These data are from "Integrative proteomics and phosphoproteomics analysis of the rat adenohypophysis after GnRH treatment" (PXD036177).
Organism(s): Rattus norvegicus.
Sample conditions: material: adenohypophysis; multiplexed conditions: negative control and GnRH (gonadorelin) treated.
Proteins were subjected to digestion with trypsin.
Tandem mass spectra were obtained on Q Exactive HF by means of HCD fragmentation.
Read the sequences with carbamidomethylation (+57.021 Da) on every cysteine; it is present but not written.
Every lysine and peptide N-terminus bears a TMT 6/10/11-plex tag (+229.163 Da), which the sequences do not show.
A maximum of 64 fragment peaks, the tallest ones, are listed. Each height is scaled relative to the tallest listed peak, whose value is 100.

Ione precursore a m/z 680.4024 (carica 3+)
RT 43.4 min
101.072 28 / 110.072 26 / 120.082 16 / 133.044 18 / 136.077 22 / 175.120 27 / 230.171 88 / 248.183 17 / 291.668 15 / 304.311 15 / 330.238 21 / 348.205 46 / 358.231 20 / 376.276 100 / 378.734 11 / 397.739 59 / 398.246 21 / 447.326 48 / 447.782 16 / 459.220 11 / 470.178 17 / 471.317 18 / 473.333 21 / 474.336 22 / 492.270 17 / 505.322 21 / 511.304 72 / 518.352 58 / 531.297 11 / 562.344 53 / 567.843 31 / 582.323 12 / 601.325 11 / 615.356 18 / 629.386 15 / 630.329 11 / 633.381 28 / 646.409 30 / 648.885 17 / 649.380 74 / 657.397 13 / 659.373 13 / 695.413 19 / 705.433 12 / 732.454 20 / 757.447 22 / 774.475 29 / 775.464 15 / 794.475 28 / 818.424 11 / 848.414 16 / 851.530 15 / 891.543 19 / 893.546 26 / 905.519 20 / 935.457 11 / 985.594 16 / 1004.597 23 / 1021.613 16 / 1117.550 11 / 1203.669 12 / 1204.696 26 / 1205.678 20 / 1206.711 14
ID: SHQLVVQLMQQAAK
Probability correct: 0.99
Other candidates: none found
Modified residues: only the fixed ones
Formula: C84[13C]8H157N23[15N]2O24S
Calculated mass: 2038.1763 Da
Mass error: +4.4 ppm
Bonds covered: 10 of 13
Measured neutral mass: 2038.185 Da
Residues whose order the peaks leave open: S1-Q3
Fragment annotation:
376.276  y1
230.171  intact tag
511.304  b7²⁺
397.739  b5²⁺
518.352  y3
348.205  b4²⁺
567.843  b8²⁺
646.409  y4
774.475  y5
101.072  immonium Q
794.475  b5
110.072  immonium H
893.546  b6
757.447  y5-NH3
905.519  y6
695.413  b4
1021.613  b7
629.386  y4-NH3
291.668  b3²⁺
582.323  b3